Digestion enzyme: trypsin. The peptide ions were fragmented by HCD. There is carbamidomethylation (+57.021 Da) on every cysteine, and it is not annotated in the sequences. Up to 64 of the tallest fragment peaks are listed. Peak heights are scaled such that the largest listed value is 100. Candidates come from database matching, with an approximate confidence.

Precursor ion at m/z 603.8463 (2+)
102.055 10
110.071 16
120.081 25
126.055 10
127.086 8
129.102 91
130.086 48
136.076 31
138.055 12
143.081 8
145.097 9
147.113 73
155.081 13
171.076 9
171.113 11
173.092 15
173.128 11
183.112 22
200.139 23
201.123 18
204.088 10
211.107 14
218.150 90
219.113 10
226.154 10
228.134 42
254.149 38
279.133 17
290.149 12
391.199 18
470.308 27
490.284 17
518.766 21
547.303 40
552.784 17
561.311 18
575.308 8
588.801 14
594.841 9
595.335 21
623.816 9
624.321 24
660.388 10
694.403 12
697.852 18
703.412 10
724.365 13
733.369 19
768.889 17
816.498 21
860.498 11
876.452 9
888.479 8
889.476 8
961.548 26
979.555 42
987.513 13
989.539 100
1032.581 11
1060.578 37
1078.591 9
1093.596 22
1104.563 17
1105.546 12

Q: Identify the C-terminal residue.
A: That is lysine (K).

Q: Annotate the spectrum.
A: 147.113: y1 | 218.150: y2 | 547.303: y5 | 703.412: y6 | 816.498: y7 | 979.555: y8 | 490.284: y8(2+) | 1093.596: y9 | 228.134: b2 | 391.199: b3 | 660.388: b5 | 860.498: b7 | 989.539: b8 | 1060.578: b9 | 129.102: y1-H2O | 130.086: y1-NH3 | 201.123: y2-NH3 | 961.548: y8-H2O | 211.107: b2-NH3 | 200.139: a2 | 1032.581: a9 | 594.841: prec-H2O(2+) | 595.335: prec-NH3(2+) | 470.308: int(LRIS) | 102.055: immonium E | 136.076: immonium Y

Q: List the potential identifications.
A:
* LNYLRISEAK (confidence 99%)

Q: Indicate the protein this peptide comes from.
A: Biglycan (BGN, P21810), residues 210 to 219.

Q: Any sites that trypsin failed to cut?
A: The chain stayed uncut after R5, which makes 1.